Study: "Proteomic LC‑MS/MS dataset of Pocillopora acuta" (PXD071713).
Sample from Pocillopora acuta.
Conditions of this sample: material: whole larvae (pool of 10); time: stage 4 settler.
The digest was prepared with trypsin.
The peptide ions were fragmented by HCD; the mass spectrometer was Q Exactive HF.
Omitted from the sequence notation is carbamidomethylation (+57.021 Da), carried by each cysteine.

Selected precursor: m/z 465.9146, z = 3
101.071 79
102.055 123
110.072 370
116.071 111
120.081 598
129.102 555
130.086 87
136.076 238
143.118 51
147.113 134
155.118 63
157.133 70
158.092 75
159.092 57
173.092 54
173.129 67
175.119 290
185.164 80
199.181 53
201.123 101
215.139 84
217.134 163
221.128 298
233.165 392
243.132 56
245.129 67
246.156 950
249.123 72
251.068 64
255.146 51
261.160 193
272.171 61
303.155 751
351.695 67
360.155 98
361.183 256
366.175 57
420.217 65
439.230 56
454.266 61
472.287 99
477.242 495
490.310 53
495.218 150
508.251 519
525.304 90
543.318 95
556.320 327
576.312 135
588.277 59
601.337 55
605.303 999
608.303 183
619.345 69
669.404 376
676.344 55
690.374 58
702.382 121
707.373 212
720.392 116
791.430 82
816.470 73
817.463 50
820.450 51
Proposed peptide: TFKLETAPFDAR
Assignment confidence: 0.99
Other possibilities: none found
Elemental formula: C64H98N16O19
Calculated monoisotopic mass: 1394.7194 Da
Error: +1.8 ppm
Explained intensity: 53%
Bond coverage: 8 of 11
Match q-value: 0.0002
Precursor neutral mass: 1394.722 Da
Assigned peaks:
mz,ion
605.303,y5
246.156,y2
303.155,y5++
120.081,immonium F
508.251,y4
221.128,a2
175.119,y1
361.183,y3
217.134,internal-PF-CO
102.055,immonium E
702.382,b6-H2O
720.392,b6
472.287,b4-H2O
360.155,internal-PFD
215.139,internal-LE-CO
791.430,b7
158.092,y1-NH3
249.123,b2
619.345,b5
245.129,internal-PF
351.695,b6-H2O++
588.277,y5-NH3
243.132,internal-LE
601.337,b5-H2O
676.344,y6
173.092,internal-TA
Further peaks fit a co-eluting peptide: DIHEIVLVGGSTR, 3+, precursor 465.93. Ions: b3 366.175, y4 420.217, y5 477.242, b4 495.218, y6 576.312, b5 608.303, b6 707.373, b7 820.450